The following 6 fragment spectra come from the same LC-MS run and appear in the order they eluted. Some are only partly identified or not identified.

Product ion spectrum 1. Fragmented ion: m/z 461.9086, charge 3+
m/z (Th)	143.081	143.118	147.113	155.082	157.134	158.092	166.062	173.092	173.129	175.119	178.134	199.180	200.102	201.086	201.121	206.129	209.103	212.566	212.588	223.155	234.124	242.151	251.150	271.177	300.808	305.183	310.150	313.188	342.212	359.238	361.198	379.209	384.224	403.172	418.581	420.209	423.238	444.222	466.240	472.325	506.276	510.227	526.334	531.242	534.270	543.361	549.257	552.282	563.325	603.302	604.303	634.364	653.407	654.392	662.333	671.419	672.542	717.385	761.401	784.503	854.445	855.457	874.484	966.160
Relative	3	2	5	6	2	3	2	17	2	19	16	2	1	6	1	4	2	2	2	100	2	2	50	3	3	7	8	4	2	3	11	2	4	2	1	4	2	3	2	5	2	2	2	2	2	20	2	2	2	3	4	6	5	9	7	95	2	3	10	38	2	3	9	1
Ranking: {"AQ[Deamidated]TAHIVLEDGTK": "very likely"}
Formula: C59H98N16O22 | Mass error: -0.1 ppm
Fragment annotation: 173.092 a2 | 761.401 y7 | 874.484 y8 | 305.183 y3 | 662.333 y6 | 201.086 b2 | 147.113 y1 | 420.209 y4 | 549.257 y5 | 510.227 b5 | 506.276 y9 2+ | 531.242 y5-H2O

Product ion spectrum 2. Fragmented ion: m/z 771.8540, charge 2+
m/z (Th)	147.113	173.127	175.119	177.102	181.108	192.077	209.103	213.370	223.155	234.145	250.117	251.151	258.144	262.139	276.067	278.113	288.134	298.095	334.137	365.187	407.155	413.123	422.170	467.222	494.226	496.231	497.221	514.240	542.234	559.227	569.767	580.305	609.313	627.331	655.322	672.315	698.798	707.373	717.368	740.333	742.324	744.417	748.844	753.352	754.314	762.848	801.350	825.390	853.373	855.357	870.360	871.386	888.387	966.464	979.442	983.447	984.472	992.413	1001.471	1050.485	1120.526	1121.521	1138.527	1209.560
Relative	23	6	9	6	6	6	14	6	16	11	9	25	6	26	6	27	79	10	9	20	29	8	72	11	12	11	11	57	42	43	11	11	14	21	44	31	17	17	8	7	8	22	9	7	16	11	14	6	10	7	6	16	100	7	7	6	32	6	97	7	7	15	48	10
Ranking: {"[Formyl]-GTFAHLSELHC[Carbamidomethyl]DK": "very likely"}
Formula: C66H99N19O22S | Mass error: +0.1 ppm
Fragment annotation: 888.387 y7 | 1001.471 y8 | 422.170 y3 | 514.240 a5 | 1138.527 y9 | 655.322 b6 | 559.227 y4 | 542.234 b5 | 984.472 b9 | 672.315 y5 | 262.139 y2 | 251.151 int. HL | 147.113 y1 | 698.798 b12 2+ | 871.386 b8 | 223.155 int. HL-CO | 1121.521 b10 | 209.103 int. AH | 801.350 y6 | 467.222 int. HLSE | 569.767 y9 2+ | 762.848 prec-H2O 2+ | 298.095 int. HC[Carbamidomethyl] | 1209.560 y10 | 853.373 b8-H2O | 334.137 b3 | 413.123 int. HC[Carbamidomethyl]D | 966.464 b9-H2O | 1120.526 y9-H2O | 983.447 y8-H2O | 181.108 int. AH-CO

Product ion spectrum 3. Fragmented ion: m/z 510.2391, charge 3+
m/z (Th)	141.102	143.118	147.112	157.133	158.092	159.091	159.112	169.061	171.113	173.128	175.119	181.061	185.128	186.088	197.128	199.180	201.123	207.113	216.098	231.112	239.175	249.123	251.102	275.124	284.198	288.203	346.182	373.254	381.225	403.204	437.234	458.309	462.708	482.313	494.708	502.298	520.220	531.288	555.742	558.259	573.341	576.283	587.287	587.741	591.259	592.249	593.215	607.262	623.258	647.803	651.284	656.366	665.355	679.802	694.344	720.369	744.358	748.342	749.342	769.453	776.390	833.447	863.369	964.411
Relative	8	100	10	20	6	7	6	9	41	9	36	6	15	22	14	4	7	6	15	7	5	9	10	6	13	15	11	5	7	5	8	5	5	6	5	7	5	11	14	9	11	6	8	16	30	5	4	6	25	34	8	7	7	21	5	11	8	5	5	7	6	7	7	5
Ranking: {"GILAADESVGTM[Oxidation]GNR, carrying a sodium ion in place of a proton (+21.982 Da) at an undetermined site": "very likely"}
Fragment annotation: 143.118 a2 | 171.113 b2 | 175.119 y1 | 647.803 y13-CH4SO 2+ | 591.259 y12-CH4SO 2+ | 623.258 y12 2+ | 679.802 y13 2+ | 587.741 y11 2+ | 555.742 y11-CH4SO 2+ | 284.198 b3 | 346.182 y3 | 651.284 y6 | 587.287 y6-CH4SO | 158.092 y1-NH3 | 494.708 y9 2+ | 462.708 y9-CH4SO 2+

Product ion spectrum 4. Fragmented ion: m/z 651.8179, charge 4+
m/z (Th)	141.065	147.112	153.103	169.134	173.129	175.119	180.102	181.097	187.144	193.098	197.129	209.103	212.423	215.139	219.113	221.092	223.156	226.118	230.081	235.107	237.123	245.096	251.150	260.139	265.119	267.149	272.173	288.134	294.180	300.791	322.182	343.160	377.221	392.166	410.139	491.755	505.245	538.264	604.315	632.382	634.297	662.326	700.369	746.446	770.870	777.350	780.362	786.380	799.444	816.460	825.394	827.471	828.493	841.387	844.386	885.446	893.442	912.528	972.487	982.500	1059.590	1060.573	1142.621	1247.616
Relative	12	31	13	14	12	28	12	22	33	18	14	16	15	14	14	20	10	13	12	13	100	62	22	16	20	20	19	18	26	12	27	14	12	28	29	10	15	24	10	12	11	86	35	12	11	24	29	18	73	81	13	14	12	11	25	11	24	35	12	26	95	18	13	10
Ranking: {"GT[Dehydrated]FAHLSELHC[Carbamidomethyl]DKLHVDPENFR": "long shot", "GTFAHLS[Dehydrated]ELHC[Carbamidomethyl]DKLHVDPENFR": "long shot", "GTFAHLSE[Dehydrated]LHC[Carbamidomethyl]DKLHVDPENFR": "long shot", "GTFAHLSELHC[Carbamidomethyl]D[Dehydrated]KLHVDPENFR": "long shot"}
The fragments leave the site open.
Fragment annotation, assuming the first: 662.326 y5 | 175.119 y1 | 322.182 y2 | 538.264 b10 2+ | 777.350 y6 | 288.134 b3 | 260.139 a3 | 825.394 b8 | 141.065 b2

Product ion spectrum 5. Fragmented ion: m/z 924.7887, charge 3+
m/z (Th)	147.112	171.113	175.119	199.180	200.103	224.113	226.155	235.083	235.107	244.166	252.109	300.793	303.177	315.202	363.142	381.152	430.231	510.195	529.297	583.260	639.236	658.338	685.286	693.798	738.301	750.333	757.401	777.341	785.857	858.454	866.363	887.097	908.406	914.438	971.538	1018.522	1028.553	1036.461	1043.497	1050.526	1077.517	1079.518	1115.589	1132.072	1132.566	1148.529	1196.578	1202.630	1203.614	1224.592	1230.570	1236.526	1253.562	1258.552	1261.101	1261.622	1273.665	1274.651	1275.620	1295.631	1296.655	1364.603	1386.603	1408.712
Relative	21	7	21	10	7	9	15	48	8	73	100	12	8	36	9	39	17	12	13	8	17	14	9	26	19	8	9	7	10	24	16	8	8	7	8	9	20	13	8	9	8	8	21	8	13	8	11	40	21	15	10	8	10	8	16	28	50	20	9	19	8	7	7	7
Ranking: no confident match

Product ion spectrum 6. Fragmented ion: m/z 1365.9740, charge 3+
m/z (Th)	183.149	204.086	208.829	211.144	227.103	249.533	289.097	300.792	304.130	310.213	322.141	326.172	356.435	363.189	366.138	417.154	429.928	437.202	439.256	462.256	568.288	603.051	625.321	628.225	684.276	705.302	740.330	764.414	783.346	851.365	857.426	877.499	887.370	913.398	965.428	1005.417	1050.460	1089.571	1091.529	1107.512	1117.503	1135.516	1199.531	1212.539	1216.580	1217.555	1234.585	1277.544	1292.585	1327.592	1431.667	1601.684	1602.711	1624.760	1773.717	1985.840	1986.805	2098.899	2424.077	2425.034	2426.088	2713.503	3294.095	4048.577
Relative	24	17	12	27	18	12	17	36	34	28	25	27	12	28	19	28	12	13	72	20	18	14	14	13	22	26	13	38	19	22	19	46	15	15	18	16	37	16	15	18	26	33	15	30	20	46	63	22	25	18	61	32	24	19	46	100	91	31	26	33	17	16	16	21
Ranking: {"YASIC[Carbamidomethyl]QQNGLVPIVEPEVLPDGDH[Carbamidomethyl]DLEHC[Carbamidomethyl]QYVSEK": "long shot"}
Fragment annotation: 1985.840 y16 | 439.256 int. PIVE | 1234.585 b11 | 1431.667 y24 2+ | 1773.717 y14 | 1217.555 b11-NH3 | 1050.460 y8 | 304.130 b3-H2O | 1135.516 b10 | 1601.684 y12 | 2098.899 y17 | 1212.539 y20 2+ | 363.189 y3 | 417.154 int. C[Carbamidomethyl]QQ | 310.213 int. LVP | 211.144 int. PI | 326.172 int. VEP | 1117.503 b10-H2O | 705.302 b6-H2O | 2424.077 y20 | 1292.585 y10 | 322.141 b3 | 183.149 int. PI-CO | 851.365 b7 | 1216.580 b11-H2O | 462.256 y4 | 965.428 b8 | 227.103 int. EP | 289.097 int. C[Carbamidomethyl]Q | 1005.417 b9-NH3 | 887.370 y14 2+ | 913.398 y7 | 625.321 y5

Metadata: Sample species: Rattus norvegicus. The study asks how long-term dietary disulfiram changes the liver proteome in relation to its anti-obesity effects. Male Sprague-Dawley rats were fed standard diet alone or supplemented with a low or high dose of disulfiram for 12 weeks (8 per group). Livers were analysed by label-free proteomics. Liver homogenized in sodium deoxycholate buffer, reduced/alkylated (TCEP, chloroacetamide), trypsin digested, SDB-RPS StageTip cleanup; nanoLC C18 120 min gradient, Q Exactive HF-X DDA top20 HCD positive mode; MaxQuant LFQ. The sample: strain: Sprague-Dawley; material: liver; treatment: disulfiram; dose: 100 mg/kg body weight; medium: standard diet; time: 12 weeks. Protease for the digest: trypsin. The technique used to fragment the peptides was HCD.